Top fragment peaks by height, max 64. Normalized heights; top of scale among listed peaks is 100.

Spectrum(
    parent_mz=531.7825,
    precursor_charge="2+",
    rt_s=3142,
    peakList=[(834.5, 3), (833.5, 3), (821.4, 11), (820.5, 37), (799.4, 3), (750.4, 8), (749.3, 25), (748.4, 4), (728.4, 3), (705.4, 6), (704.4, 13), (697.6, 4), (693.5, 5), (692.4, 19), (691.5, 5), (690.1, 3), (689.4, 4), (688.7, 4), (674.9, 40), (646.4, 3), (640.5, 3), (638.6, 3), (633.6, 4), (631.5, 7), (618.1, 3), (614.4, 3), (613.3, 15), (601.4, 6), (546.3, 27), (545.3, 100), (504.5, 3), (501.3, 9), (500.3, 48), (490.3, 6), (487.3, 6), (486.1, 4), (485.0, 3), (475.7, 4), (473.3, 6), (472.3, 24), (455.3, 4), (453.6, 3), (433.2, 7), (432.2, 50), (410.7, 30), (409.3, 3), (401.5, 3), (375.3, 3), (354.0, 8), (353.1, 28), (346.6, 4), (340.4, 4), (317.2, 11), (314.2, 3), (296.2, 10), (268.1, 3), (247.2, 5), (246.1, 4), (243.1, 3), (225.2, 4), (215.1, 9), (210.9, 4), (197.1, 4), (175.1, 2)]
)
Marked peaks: y1 175.1 | y2 246.1 | y3 317.2 | y4 432.2 | y5 545.3 | y6 692.4 | y7 749.3 | y8 820.5 | y8^2 410.7 | b2 243.1 | b3 314.2 | b6 631.5 | b2-H2O 225.2 | b3-H2O 296.2 | b4-H2O 353.1 | b5-H2O 500.3 | b6-H2O 613.3 | b7-H2O 728.4 | b8-H2O 799.4 | a2 215.1 | a5 490.3 | b4-H2O M+1 354.0 | y4 M+1 433.2 | b5-H2O M+1 501.3 | y5 M+1 546.3 | b6-H2O M+1 614.4 | y6 M+1 693.5 | y7 M+1 750.4 | y8 M+1 821.4
Putative IDs:
- EIAGFLDAAR | almost certain
Modified residues: none; Molecular formula: C47H75N13O15; Matched intensity: 71%; Bonds covered: 8 of 9; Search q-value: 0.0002; From protein: Mitochondrial processing peptidase alpha subunit (TCDM_04657, V5BQ54); Residues: 364-373; Organism: Trypanosoma cruzi; Precursor neutral mass: 1061.550 Da; Residues the ladder does not order: E1-I2

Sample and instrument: Sampled organism(s): Trypanosoma cruzi Dm28c. Conditions of this sample: strain: Dm28c; genotype: wild type. Enzymatic digestion was performed using trypsin. MS instrument: LTQ Orbitrap XL ETD. Fragment m/z values are accurate only to about 0.5.